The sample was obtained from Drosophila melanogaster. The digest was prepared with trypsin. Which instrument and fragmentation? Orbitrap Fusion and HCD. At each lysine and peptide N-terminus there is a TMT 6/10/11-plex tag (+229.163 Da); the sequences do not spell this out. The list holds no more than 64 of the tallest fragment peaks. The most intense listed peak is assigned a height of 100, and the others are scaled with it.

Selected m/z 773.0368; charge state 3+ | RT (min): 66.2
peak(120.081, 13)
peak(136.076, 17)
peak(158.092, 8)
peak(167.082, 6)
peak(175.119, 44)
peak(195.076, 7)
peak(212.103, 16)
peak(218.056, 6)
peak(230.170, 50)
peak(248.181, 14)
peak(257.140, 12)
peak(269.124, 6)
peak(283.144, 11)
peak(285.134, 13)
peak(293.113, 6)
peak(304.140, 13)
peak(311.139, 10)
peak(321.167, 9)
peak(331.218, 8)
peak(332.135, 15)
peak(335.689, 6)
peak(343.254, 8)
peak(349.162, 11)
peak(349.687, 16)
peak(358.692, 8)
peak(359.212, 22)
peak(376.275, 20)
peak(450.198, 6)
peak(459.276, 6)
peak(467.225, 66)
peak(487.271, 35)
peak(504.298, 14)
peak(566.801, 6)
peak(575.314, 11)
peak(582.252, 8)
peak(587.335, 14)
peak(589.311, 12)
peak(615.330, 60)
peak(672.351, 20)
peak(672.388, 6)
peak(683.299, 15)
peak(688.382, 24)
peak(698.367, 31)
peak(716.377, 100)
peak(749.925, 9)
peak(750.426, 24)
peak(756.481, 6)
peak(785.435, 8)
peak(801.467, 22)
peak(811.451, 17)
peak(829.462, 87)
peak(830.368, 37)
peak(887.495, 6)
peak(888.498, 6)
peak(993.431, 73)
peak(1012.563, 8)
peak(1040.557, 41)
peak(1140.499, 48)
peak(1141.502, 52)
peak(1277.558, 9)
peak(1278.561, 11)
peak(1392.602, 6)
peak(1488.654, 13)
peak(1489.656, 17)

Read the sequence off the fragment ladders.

Since the precursor at m/z 773.0368 has charge 3+, its neutral mass is 2316.089 Da.

From the C-terminus, the y series, with water plus one proton (19.018) as its origin:
y1 175.119: +156.101 = R
y3 467.225: +292.106 = a gap that fits E + Y (order open)
y4 582.252: +115.027 = D
y5 683.299: +101.047 = T
y6 830.368: +147.069 = F
y7 993.431: +163.063 = Y
y8 1140.499: +147.068 = F
y9 1277.558: +137.059 = H
y11 1488.654: +211.096 = a gap that fits N + P (order open)
Difference between MH+ and the last y ion: 828.44 = residues left unassigned

The b ions, taken from the N-terminus, build up from a proton (1.007):
b1 359.212: +358.205 = E with the terminal +229.16
b2 487.271: +128.059 = Q
b3 615.330: +128.059 = Q
b4 716.377: +101.047 = T
b5 829.462: +113.085 = L/I
b7 1040.557: +211.095 = a gap that fits N + P (order open)

Result: EQQTL[211.095 Da]HFYFTD[292.106 Da]R, incomplete where a mass is shown. L is written for L/I.

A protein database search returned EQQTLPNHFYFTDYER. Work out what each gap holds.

Gap 211.095 -> PN (211.096)
Gap 292.106 -> YE (292.106)
Its calculated mass is 2316.101 Da, and the precursor gives 2316.089.

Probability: 90%
Fragment assignments: 120.081 (F immonium) | 136.076 (Y immonium) | 158.092 (y1-NH3) | 175.119 (y1) | 212.103 (PN internal) | 230.170 (tag ion) | 257.140 (HF-CO internal) | 283.144 (FY-CO internal) | 285.134 (HF internal) | 293.113 (YE internal) | 311.139 (FY internal) | 331.218 (a1) | 349.162 (PNH internal) | 359.212 (b1) | 450.198 (y3-NH3) | 459.276 (a2) | 467.225 (y3) | 487.271 (b2) | 582.252 (y4) | 587.335 (a3) | 589.311 (b8^2) | 615.330 (b3) | 683.299 (y5) | 688.382 (a4) | 698.367 (b4-H2O) | 716.377 (b4) | 801.467 (a5) | 811.451 (b5-H2O) | 829.462 (b5) | 830.368 (y6) | 993.431 (y7) | 1012.563 (a7) | 1040.557 (b7) | 1140.499 (y8) | 1141.502 (y8 13C) | 1277.558 (y9) | 1278.561 (y9 13C) | 1488.654 (y11) | 1489.656 (y11 13C)